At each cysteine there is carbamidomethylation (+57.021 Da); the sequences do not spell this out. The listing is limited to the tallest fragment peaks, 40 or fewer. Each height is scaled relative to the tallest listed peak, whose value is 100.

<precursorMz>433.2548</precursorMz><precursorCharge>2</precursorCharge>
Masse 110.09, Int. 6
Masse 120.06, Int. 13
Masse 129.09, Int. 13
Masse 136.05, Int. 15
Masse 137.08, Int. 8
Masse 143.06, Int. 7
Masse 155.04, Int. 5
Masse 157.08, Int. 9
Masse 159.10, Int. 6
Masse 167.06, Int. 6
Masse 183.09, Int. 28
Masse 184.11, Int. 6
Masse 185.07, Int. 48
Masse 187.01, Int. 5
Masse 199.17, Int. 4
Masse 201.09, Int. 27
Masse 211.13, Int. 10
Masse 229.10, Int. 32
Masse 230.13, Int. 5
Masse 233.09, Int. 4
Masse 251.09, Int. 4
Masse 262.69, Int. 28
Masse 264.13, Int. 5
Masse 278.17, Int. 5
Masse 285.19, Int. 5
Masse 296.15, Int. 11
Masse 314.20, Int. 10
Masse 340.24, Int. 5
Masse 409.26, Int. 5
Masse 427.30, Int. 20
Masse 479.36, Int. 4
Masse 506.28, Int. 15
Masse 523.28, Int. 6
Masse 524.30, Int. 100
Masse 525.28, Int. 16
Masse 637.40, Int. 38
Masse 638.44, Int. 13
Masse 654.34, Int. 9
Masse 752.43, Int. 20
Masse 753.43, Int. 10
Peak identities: 524.30 y4 | 185.07 y1 | 637.40 y5 | 229.10 b2 | 262.69 y4++ | 201.09 a2 | 752.43 y6 | 427.30 y3 | 525.28 y4 13C | 506.28 y4-H2O | 638.44 y5 13C | 296.15 y2-H2O | 211.13 b2-H2O | 314.20 y2 or a3 | 753.43 y6 13C | 167.06 y1-H2O | 409.26 y3-H2O
Sequences that fit:
1) LDLPIER(+10.01) - near certain, 99%
Modified residues: a heavy SILAC label on R7; Precursor error: +0.7 ppm; Cleavages seen: 5 of 6; Measured neutral mass: 864.495 Da

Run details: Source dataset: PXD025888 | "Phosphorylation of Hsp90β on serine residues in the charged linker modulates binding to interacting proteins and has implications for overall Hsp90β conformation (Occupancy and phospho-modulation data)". The sample was sourced from Homo sapiens. MS instrument: Orbitrap Fusion. Expect fragment mass errors of up to 0.5 m/z.